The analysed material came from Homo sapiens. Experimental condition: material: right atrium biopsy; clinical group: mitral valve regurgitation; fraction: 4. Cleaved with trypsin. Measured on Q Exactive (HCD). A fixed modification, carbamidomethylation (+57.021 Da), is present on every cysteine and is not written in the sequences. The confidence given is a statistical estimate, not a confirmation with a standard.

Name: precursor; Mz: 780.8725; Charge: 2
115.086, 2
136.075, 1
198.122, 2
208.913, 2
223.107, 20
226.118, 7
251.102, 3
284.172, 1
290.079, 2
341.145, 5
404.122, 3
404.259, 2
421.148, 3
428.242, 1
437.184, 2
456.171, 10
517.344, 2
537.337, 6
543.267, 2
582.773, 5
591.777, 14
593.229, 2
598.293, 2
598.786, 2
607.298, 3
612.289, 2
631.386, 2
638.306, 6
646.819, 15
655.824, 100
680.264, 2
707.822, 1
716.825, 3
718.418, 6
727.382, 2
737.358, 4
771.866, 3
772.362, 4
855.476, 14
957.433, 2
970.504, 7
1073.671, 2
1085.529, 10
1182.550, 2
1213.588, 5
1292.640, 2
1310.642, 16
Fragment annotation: 404.26 = y3; 517.34 = y4; 631.39 = y5; 718.42 = y6; 855.48 = y7; 428.24 = y7^2+; 970.50 = y8; 1085.53 = y9; 543.27 = y9^2+; 1213.59 = y10; 607.30 = y10^2+; 1310.64 = y11; 655.82 = y11^2+; 737.36 = y12^2+; 251.10 = b2; 707.82 = b12^2+; 598.29 = y10-H2O^2+; 598.79 = y10-NH3^2+; 1292.64 = y11-H2O; 646.82 = y11-H2O^2+; 223.11 = a2; 771.87 = prec-H2O^2+; 772.36 = prec-NH3^2+; 198.12 = int(PQ-CO); 226.12 = int(PQ); 341.15 = int(PQD); 456.17 = int(PQDD); 593.23 = int(PQDDH); 680.26 = int(PQDDHS); 136.08 = imm Y
Candidate: SYPQDDHSNLTRK (confident, 99%)
Modified residues: none
Chemical formula: C65H101N21O24
Calculated monoisotopic mass: 1559.7328 Da
Mass error: -1.5 ppm
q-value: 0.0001
Neutral mass: 1559.730 Da
Order not fixed by the main ion series: T11-R12